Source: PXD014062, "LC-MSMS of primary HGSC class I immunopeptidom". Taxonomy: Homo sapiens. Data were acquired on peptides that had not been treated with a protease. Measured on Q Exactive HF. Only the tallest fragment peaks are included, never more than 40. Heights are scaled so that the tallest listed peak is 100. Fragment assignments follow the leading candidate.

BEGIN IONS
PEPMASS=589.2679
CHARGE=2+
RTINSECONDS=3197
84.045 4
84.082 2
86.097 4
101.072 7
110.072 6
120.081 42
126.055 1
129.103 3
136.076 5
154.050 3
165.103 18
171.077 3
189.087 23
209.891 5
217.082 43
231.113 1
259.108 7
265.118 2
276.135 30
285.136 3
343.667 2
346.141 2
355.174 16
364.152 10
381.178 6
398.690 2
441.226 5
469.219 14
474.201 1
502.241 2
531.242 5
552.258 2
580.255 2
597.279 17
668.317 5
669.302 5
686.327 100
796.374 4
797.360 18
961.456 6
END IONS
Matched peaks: 355.174 is y3 +HQA, 502.241 is y4 +F, 686.327 is y6 +PS, 343.667 is y6^2+, 961.456 is y8 +FQ, 217.082 is b2 +SE, 364.152 is b3 +F, 668.317 is y6-H2O, 669.302 is y6-NH3, 796.374 is y7-H2O, 797.360 is y7-NH3, 398.690 is y7-H2O^2+, 346.141 is b3-H2O, 474.201 is b4-H2O, 189.087 is a2, 276.135 is internal-FQ, 285.136 is internal-FH, 469.219 is internal-PSFH, 597.279 is internal-PSFHQ, 84.045 is immonium E-H2O, 101.072 is immonium Q, 110.072 is immonium H, 120.081 is immonium F
Best candidate: SEFQPSFHQA
Confidence: confident, 99%
Close rivals: none
Precursor mass error: +1.1 ppm
Matched intensity: 83%
Cleavages seen: 5 of 9
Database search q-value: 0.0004
Protein match: CREB-regulated transcription coactivator 3 (CRTC3, Q6UUV7)
Protein positions: 74-83
Neutral mass: 1176.521 Da
Order taken from the database: S1-E2, P5-S6, H8-A10